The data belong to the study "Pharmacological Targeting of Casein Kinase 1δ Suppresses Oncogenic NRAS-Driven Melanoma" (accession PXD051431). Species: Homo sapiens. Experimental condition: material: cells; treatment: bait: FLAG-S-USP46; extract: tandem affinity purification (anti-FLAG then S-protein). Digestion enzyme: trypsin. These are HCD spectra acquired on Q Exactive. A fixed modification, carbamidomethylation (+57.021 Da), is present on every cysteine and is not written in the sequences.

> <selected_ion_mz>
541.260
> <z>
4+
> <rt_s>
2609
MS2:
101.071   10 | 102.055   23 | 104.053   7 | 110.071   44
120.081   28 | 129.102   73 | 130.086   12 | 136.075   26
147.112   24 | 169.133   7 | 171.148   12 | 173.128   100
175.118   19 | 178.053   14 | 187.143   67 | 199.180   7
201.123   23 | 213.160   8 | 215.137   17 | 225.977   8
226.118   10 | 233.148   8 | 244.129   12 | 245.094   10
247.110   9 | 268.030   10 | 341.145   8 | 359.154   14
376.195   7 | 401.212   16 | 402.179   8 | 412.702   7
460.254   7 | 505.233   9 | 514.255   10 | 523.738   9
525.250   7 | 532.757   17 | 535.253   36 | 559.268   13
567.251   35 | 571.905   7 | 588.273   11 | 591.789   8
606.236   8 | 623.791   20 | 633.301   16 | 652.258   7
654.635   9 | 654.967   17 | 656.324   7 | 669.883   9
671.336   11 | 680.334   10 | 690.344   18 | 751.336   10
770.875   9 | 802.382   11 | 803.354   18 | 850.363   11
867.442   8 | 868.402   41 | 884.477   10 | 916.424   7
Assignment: SLDKDPM(ox)LLSGTHVM(ox)EGSGR
Reliability: 0.99
Modified residues: oxidation on M7 and oxidation on M15
Formula: C88H148N26O33S2
Calculated monoisotopic mass: 2161.0144 Da
Share of listed intensity explained: 45%
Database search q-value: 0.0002
Protein's organism: Homo sapiens
Measured neutral mass: 2161.011 Da
Annotated peaks: imm(E) = 102.055, imm(M) = 104.053, imm(H) = 110.071, a2+ = 173.128, y1+ = 175.118, b2+ = 201.123, internal-DKD = 359.154, y4+ = 376.195, b7++ = 402.179, y5+ = 505.233, y10++ = 523.738, y15+++ = 535.253, b5+ = 559.268, y11++ = 567.251, y6-CH4SO+ = 588.273, y12-CH4SO++ = 591.789, y12++ = 623.791, y18+++ = 654.635, y18+++ iso1 = 654.967, b6+ = 656.324, y13-H2O++ = 671.336, y13++ = 680.334, y7+ = 751.336, y15++ = 802.382, b7+ = 803.354